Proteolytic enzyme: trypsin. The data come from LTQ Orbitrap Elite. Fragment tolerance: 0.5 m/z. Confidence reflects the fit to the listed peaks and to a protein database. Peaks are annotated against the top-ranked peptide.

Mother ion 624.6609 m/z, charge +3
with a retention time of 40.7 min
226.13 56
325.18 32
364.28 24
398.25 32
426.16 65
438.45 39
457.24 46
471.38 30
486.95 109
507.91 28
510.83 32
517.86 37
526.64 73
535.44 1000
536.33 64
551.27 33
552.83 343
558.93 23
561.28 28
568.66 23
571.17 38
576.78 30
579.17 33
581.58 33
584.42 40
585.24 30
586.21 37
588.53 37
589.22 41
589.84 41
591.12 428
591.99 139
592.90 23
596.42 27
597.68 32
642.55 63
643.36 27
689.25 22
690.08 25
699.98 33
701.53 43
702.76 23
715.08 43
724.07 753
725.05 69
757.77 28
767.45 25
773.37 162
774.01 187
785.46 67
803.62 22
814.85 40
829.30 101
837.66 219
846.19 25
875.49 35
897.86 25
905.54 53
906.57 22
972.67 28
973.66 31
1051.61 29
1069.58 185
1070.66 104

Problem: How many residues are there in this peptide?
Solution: 16 amino acid residues.

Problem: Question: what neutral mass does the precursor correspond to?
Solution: 1870.961 Da, where the mass equals 3 times (m/z − 1.00728).

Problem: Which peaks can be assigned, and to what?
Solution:
- y7, 875.49
- y8++, 486.95
- y9, 1069.58
- y9++, 535.44
- y12++, 724.07
- y13++, 773.37
- y14++, 837.66
- y15+++, 591.12
- b4, 426.16
- b5, 589.22
- y14-H2O+++, 552.83
- y9 iso1, 1070.66

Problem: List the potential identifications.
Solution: TPQVYTIPPPREQMSK
Confidence: 0.99

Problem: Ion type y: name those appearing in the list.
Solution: y7, y8, y9, y12, y13, y14 and y15.

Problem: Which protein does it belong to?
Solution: Ig gamma-3 chain C region (P03987, Mus musculus), residues 227 to 242; it is shared, with other genes numbering 3.

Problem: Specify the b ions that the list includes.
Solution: b4 and b5.

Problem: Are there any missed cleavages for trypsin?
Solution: 1 (after R11).